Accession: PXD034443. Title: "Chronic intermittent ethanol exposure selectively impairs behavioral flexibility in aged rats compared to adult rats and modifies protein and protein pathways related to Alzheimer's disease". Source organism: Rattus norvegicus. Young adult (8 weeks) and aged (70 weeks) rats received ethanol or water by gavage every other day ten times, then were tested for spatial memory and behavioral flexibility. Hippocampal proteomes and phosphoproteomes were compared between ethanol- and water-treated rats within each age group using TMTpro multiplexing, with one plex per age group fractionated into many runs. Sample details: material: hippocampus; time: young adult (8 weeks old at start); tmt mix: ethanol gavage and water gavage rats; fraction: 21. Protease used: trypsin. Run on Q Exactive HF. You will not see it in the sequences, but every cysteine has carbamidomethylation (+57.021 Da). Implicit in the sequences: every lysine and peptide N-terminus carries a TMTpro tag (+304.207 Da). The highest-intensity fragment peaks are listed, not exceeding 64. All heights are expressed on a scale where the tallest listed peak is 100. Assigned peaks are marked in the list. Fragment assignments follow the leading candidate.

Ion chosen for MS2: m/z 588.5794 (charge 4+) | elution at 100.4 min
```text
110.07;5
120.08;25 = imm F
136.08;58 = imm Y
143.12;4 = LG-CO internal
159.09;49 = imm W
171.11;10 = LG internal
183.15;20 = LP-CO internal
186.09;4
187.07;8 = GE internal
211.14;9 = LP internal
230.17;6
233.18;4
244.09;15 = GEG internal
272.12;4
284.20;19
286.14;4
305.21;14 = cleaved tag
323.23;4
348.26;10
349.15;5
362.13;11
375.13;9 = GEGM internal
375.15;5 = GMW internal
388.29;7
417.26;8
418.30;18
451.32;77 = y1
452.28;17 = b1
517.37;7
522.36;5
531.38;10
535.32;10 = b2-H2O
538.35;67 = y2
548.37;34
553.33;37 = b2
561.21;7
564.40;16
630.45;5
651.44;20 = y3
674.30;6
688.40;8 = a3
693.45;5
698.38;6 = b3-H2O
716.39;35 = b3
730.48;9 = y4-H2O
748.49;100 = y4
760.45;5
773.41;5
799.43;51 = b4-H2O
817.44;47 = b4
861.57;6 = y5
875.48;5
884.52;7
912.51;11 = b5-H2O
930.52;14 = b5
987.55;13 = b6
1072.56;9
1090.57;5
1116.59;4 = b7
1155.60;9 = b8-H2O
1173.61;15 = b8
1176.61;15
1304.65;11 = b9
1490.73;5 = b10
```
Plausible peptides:
* FTYTLGEGMWLPLSK [high]
Modifications: only the fixed ones
Formula: C99[13C]14H173N19[15N]4O28S
Explained intensity: 76%
Backbone bonds with an ion: 14 of 14
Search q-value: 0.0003
Protein match: RCG46046 (Astn1, A6ID38)
Organism: Rattus norvegicus